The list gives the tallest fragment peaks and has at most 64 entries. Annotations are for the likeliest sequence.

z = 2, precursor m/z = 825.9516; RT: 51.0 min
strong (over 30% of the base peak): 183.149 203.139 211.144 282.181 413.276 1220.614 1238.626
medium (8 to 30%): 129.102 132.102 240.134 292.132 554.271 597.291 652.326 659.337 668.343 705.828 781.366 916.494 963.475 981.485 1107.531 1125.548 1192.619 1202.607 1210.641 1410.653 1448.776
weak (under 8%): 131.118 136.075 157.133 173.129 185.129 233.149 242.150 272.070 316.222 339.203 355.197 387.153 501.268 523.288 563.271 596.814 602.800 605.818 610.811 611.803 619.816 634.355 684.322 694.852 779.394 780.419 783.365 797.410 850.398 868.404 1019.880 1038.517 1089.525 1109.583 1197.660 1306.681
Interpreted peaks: y4 = 413.276, internal-PI = 211.144, internal-PI-CO = 183.149, b11 = 1238.626, b11-H2O = 1220.614, internal-PIA = 282.181, y2 = 203.139, b2-H2O = 240.134, b10-H2O = 1107.531, b10 = 1125.548, y1 = 132.102, internal-PIQEE = 597.291, b12++ = 668.343, b10-H2O++ = 554.271, internal-PSPIQE = 652.326, b12-H2O++ = 659.337, b13 = 1448.776, b7 = 780.419, b11-H2O++ = 610.811, internal-PSPIQ = 523.288, b6-H2O = 634.355, internal-PIQ = 339.203, internal-IQ = 242.150, b9 = 1038.517, internal-PIQEES = 684.322, b3 = 355.197, b11++ = 619.816, internal-QEE = 387.153, b10++ = 563.271, y3 = 316.222, y2-H2O = 185.129
Top candidate: EKPSPIQEESIPIAL
Reliability: near certain
Runners-up: none
Precursor mass error: +0.6 ppm | Share of listed intensity explained: 71% | Backbone bonds with an ion: 8 of 14 | Organism: Homo sapiens | Precursor neutral mass: 1649.889 Da | Order taken from the database: E1-P3, S4-Q7

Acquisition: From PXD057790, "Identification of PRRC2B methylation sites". Species sampled: Homo sapiens. Sample conditions: strain: HEK 293T; extract: chymotrypsin digest. Digested with chymotrypsin. Instrument used: Q Exactive. Fragmentation used: HCD.